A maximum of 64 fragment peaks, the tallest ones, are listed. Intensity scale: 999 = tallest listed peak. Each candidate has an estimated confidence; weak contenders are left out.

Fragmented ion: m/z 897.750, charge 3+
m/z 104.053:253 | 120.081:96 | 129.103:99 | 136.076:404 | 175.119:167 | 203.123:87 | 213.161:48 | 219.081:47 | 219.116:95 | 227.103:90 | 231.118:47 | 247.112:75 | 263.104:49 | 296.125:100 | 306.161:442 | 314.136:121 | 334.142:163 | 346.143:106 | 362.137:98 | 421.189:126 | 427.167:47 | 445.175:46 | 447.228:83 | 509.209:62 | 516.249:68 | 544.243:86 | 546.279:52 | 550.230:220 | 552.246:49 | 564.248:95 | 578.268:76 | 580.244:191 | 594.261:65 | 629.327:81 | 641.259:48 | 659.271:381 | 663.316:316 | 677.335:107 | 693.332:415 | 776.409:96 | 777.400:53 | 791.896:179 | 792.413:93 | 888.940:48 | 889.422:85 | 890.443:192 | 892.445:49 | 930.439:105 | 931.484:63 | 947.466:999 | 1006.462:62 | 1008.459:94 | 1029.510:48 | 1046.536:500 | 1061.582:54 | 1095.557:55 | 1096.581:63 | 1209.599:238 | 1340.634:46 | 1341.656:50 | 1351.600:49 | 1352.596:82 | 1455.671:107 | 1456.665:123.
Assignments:
* 175.119 = y1
* 306.161 = y2
* 421.189 = y3
* 550.230 = y4
* 663.316 = y5
* 776.409 = y6
* 890.443 = y7
* 947.466 = y8
* 1046.536 = y9
* 1209.599 = y10
* 1340.634 = y11
* 1455.671 = y12
* 247.112 = b2
* 362.137 = b3
* 509.209 = b4
* 580.244 = b5
* 693.332 = b6
* 1006.462 = b9
* 1351.600 = b12
* 930.439 = y8-NH3
* 1029.510 = y9-NH3
* 516.249 = b5-CH4SO
* 629.327 = b6-CH4SO
* 219.116 = a2
* 334.142 = a3
* 203.123 = internal MV-CO
* 219.081 = internal SM
* 227.103 = internal PE
* 231.118 = internal MV
* 263.104 = internal DF
* 296.125 = internal PES-H2O
* 314.136 = internal PES
* 346.143 = internal MVD
* 445.175 = internal PESM
* 447.228 = internal DFAL
* 544.243 = internal PESMV
* 659.271 = internal PESMVD
* 104.053 = immonium M
* 120.081 = immonium F
* 136.076 = immonium Y
* 1456.665 = y12 isotope
Best hit: M(+15.99)VDFALPESMVDMYVGNLIEDMR - secure, 99%
Mods: oxidation on M1; Backbone bonds with an ion: 18 of 22; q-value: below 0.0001; Species: Nitratidesulfovibrio vulgaris; Observed mass: 2690.228 Da; Residues whose order the peaks leave open: M1-V2, P7-S9, M10-V11

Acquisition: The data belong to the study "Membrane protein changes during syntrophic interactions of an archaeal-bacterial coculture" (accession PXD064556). The study's record names Nitratidesulfovibrio vulgaris str. Hildenborough and Methanococcus maripaludis S2. Experimental condition: material: whole cells; medium: CCMA medium, anaerobic, 37 °C; time: stationary phase. Protein digestion was performed with trypsin. The instrument was Orbitrap Exploris 480, and the fragmentation method was HCD.